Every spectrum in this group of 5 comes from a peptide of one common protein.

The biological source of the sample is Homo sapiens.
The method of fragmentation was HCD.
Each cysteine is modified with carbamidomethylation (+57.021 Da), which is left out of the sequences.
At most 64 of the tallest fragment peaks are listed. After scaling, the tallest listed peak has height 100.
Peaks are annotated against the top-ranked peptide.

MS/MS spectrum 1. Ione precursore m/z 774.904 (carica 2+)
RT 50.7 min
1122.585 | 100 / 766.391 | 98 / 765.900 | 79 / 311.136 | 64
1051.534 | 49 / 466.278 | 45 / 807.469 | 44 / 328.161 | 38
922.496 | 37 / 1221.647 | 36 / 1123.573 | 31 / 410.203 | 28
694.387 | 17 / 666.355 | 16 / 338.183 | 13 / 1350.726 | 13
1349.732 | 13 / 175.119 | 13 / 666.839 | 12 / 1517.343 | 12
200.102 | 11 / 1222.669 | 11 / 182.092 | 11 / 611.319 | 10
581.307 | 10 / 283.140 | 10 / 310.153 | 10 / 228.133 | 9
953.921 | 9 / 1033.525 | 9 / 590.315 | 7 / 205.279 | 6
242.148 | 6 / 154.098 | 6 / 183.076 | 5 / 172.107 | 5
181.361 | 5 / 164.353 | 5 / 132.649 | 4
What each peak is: y1 +R = 175.119, y2 +Y = 338.183, y3 +K = 466.278, y4 +D = 581.307, y5 +L = 694.387, y6 +I = 807.469, y7 +D = 922.496, y8 +E = 1051.534, y9 +A = 1122.585, y10 +V = 1221.647, y10++ = 611.319, b2 +QA = 200.102, b3 +Q = 328.161, y8-H2O = 1033.525, y11-H2O++ = 666.355, y11-NH3++ = 666.839, b2-H2O = 182.092, b2-NH3 = 183.076, b3-H2O = 310.153, b3-NH3 = 311.136, b4-NH3 = 410.203, a2 = 172.107, p-H2O++ = 765.900, p-NH3++ = 766.391, internal-QV = 228.133
Hits: {"QAQVAEDILDKYR": "99%"}

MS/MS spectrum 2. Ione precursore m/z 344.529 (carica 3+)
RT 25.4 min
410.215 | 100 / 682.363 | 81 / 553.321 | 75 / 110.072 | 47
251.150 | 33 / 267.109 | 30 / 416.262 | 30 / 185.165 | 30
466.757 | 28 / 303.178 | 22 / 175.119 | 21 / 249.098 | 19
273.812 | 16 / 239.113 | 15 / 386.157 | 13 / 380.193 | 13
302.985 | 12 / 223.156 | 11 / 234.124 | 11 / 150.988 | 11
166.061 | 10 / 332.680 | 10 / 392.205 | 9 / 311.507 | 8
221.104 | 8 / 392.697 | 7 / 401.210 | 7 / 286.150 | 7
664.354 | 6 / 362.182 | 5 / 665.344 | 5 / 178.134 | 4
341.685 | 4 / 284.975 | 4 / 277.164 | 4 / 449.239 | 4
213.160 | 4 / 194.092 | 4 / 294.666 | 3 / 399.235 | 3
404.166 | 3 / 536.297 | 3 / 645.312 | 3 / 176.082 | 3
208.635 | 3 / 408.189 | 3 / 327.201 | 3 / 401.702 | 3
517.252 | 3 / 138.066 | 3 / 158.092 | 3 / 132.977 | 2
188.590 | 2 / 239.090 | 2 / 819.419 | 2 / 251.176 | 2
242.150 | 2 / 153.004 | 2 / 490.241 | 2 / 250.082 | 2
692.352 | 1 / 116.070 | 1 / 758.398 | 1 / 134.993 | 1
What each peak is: y1 +R = 175.119, y2 +Q = 303.178, y3 +I = 416.262, y3++ = 208.635, y4 +H = 553.321, y4++ = 277.164, y5 +E = 682.363, y5++ = 341.685, y6 +H = 819.419, y6++ = 410.215, y6+++ = 273.812, y7++ +L = 466.757, y7+++ = 311.507, b2 +VL = 213.160, y1-NH3 = 158.092, y2-NH3 = 286.150, y3-NH3 = 399.235, y4-NH3 = 536.297, y5-H2O = 664.354, y5-H2O++ = 332.680, y6-H2O++ = 401.210, y6-NH3++ = 401.702, a2 = 185.165, internal-LH-CO = 223.156, internal-HE-CO = 239.113, internal-IQ = 242.150, internal-HE-H2O = 249.098, internal-LH = 251.150, internal-HE = 267.109, internal-LHE-H2O = 362.182, internal-LHE = 380.193, internal-HEH-H2O = 386.157, internal-HEH = 404.166, internal-LHEH = 517.252, imm(H) = 110.072
Hits: {"VLHEHIQR": "99%"}

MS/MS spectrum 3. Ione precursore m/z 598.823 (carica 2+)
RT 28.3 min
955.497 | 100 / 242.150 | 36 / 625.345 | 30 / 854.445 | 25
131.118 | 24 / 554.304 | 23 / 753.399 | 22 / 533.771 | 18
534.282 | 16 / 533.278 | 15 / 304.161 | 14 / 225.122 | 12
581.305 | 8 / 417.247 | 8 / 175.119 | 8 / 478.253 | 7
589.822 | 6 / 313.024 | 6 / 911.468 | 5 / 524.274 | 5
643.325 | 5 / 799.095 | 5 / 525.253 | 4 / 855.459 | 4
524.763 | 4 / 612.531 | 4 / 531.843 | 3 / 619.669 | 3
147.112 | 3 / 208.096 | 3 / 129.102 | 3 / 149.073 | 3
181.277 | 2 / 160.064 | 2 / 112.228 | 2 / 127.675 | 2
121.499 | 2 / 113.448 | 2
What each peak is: y1 +R = 175.119, y2 +E = 304.161, y3 +L = 417.247, y4 +H = 554.304, y5 +A = 625.345, y6 +Q = 753.399, y7 +T = 854.445, y8 +T = 955.497, y8++ = 478.253, b2 +LQ = 242.150, y9-H2O++ = 533.278, y9-NH3++ = 533.771, b2-NH3 = 225.122, p-H2O++ = 589.822
Hits: {"LQTTQAHLER": "99%"}

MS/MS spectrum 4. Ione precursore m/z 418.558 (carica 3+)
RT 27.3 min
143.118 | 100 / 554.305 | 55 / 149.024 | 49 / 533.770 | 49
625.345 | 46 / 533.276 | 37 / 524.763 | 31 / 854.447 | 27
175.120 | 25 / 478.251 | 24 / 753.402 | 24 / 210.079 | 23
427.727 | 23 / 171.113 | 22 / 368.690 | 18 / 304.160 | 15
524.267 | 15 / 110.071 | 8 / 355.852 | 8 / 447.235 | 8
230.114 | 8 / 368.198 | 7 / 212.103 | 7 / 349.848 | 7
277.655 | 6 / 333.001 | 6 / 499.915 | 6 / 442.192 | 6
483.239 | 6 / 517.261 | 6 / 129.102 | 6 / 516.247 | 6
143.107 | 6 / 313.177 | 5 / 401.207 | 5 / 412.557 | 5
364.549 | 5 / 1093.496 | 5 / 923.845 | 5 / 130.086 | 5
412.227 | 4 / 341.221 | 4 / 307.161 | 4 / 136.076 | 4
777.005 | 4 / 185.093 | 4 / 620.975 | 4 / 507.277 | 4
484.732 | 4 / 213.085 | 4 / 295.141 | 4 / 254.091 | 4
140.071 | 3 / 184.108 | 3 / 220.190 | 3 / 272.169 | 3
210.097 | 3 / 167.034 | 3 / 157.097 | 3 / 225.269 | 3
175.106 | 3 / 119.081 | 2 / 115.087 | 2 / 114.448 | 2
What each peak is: y1 +R = 175.120, y2 +E = 304.160, y4 +HL = 554.305, y4++ = 277.655, y5 +A = 625.345, y5++ = 313.177, y6 +Q = 753.402, y7 +T = 854.447, y7++ = 427.727, y8++ +T = 478.251, b2 +GL = 171.113, y6-H2O++ = 368.198, y6-NH3++ = 368.690, y9-H2O++ = 533.276, y9-NH3++ = 533.770, a2 = 143.118, p-H2O+++ = 412.557, internal-QT-H2O = 212.103, internal-QT = 230.114, imm(H) = 110.071
Hits: {"GLQTTQAHLER": "99%"}

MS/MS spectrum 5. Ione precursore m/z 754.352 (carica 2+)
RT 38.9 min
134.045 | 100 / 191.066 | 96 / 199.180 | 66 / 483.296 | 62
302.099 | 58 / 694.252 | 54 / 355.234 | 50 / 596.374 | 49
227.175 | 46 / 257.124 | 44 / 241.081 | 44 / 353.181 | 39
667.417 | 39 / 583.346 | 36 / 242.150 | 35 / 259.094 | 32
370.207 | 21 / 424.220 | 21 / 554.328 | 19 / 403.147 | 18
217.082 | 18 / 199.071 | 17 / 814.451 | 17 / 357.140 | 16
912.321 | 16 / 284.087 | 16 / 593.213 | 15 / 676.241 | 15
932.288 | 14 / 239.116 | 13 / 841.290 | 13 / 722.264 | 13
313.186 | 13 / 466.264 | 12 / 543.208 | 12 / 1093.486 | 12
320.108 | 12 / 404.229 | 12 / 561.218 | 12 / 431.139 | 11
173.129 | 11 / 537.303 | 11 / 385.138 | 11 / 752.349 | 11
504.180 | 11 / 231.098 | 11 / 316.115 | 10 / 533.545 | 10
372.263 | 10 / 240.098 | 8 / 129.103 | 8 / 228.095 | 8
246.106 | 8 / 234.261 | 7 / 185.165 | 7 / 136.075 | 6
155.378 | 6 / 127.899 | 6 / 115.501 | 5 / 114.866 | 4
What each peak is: y1 +D = 134.045, y2 +G = 191.066, y3 +E = 320.108, y6 +GSE = 593.213, y7 +T = 694.252, y8 +M[Oxidation] = 841.290, y9 +A = 912.321, b2 +LL = 227.175, b3 +Q = 355.234, b4 +Q = 483.296, b5 +L = 596.374, b6 +A = 667.417, b7 +M[Oxidation] = 814.451, y3-H2O = 302.099, y4-H2O = 431.139, y7-H2O = 676.241, b4-NH3 = 466.264, a2 = 199.180, internal-SE-H2O = 199.071, internal-SE = 217.082, internal-EE-CO = 231.098, internal-EE-H2O = 241.081, internal-LQ = 242.150, internal-QQ = 257.124, internal-EE = 259.094, internal-QLA = 313.186, internal-EEG = 316.115, internal-LQQ = 370.207, internal-GSEE = 403.147
Hits: {"LLQQLAM[Oxidation]TGSEEGD": "99%"}

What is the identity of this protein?
GTPase-activating protein and VPS9 domain-containing protein 1 (GAPVD1, Q14C86).

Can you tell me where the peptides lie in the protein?
LLQQLAMTGSEEGD (347-360), QAQVAEDILDKYR (1025-1037), GLQTTQAHLER (1223-1233), LQTTQAHLER (1224-1233), VLHEHIQR (1343-1350).

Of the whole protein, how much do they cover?
Residues covered: 46; residues in the protein: 1478; coverage: 3%.